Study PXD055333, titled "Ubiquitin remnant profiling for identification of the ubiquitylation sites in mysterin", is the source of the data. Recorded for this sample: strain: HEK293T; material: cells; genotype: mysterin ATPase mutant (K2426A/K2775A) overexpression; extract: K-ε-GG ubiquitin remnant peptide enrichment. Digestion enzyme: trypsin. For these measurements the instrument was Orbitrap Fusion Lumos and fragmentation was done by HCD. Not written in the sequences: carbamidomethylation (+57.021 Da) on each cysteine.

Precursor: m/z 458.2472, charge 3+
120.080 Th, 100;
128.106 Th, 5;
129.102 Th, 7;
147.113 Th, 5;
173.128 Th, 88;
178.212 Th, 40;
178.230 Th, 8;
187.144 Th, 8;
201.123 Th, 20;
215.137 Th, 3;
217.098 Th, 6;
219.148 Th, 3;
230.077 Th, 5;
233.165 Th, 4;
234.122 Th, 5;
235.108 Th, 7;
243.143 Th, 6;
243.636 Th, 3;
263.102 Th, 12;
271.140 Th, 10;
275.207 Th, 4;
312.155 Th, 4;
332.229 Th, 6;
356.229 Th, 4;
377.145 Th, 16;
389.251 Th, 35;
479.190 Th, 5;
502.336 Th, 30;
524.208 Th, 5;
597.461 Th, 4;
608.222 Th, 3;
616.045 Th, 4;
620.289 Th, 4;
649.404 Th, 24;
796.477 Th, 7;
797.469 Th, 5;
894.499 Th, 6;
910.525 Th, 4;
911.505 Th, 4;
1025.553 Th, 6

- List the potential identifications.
  TVFDNFFIK(+114.04)K
Reliability: confident

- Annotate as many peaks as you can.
  * 147.11 = y1
* 389.25 = y2
* 502.34 = y3
* 649.40 = y4
* 796.48 = y5
* 910.53 = y6
* 1025.55 = y7
* 201.12 = b2
* 129.10 = y1-H2O
* 173.13 = a2
* 230.08 = internal DN
* 235.11 = internal FD-CO
* 263.10 = internal FD
* 356.23 = internal IK(+114.04)
* 377.15 = internal FDN
* 120.08 = immonium F